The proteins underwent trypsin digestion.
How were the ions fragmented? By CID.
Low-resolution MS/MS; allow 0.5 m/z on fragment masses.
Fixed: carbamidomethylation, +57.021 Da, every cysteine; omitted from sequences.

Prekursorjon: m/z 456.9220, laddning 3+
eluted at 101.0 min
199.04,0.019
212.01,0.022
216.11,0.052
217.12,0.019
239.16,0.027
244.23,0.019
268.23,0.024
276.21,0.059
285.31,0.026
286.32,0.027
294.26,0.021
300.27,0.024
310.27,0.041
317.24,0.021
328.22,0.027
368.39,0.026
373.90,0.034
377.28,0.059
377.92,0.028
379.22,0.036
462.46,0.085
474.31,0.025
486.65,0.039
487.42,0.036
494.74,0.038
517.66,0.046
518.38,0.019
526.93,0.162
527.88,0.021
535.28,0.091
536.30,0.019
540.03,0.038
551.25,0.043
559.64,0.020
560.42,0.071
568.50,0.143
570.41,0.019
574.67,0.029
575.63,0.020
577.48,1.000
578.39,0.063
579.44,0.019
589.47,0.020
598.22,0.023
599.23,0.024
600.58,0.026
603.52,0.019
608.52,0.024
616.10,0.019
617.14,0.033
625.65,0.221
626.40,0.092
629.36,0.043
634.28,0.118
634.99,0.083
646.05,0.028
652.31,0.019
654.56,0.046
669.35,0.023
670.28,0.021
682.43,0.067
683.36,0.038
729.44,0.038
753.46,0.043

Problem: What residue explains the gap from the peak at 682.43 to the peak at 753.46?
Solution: The residue matching the gap of 71.03 is alanine (A), residue mass 71.04.

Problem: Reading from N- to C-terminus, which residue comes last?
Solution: K (lysine).

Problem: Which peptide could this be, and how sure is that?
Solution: {"TNTEGIAFLFKK": "99%"}

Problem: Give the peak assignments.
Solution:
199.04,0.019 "unassigned"
212.01,0.022 "unassigned"
216.11,0.052 "b_2"
217.12,0.019 "unassigned"
239.16,0.027 "unassigned"
244.23,0.019 "unassigned"
268.23,0.024 "unassigned"
276.21,0.059 "unassigned"
285.31,0.026 "unassigned"
286.32,0.027 "unassigned"
294.26,0.021 "unassigned"
300.27,0.024 "unassigned"
310.27,0.041 "unassigned"
317.24,0.021 "b_3"
328.22,0.027 "unassigned"
368.39,0.026 "unassigned"
373.90,0.034 "unassigned"
377.28,0.059 "unassigned"
377.92,0.028 "unassigned"
379.22,0.036 "unassigned"
462.46,0.085 "y_8^2"
474.31,0.025 "unassigned"
486.65,0.039 "unassigned"
487.42,0.036 "unassigned"
494.74,0.038 "unassigned"
517.66,0.046 "unassigned"
518.38,0.019 "unassigned"
526.93,0.162 "y_9^2"
527.88,0.021 "unassigned"
535.28,0.091 "y_4"
536.30,0.019 "y_4 M+1"
540.03,0.038 "unassigned"
551.25,0.043 "unassigned"
559.64,0.020 "unassigned"
560.42,0.071 "unassigned"
568.50,0.143 "y_10-H2O^2"
570.41,0.019 "unassigned"
574.67,0.029 "unassigned"
575.63,0.020 "unassigned"
577.48,1.000 "y_10^2"
578.39,0.063 "unassigned"
579.44,0.019 "unassigned"
589.47,0.020 "unassigned"
598.22,0.023 "unassigned"
599.23,0.024 "unassigned"
600.58,0.026 "unassigned"
603.52,0.019 "unassigned"
608.52,0.024 "unassigned"
616.10,0.019 "unassigned"
617.14,0.033 "unassigned"
625.65,0.221 "y_11-H2O^2 or y_11-NH3^2"
626.40,0.092 "unassigned"
629.36,0.043 "unassigned"
634.28,0.118 "y_11^2"
634.99,0.083 "unassigned"
646.05,0.028 "unassigned"
652.31,0.019 "unassigned"
654.56,0.046 "unassigned"
669.35,0.023 "unassigned"
670.28,0.021 "unassigned"
682.43,0.067 "y_5"
683.36,0.038 "y_5 M+1"
729.44,0.038 "unassigned"
753.46,0.043 "y_6"

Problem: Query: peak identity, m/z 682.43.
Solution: Peak at m/z 682.43, assigned y_5: the last 5 residues (FLFKK), charge 1+.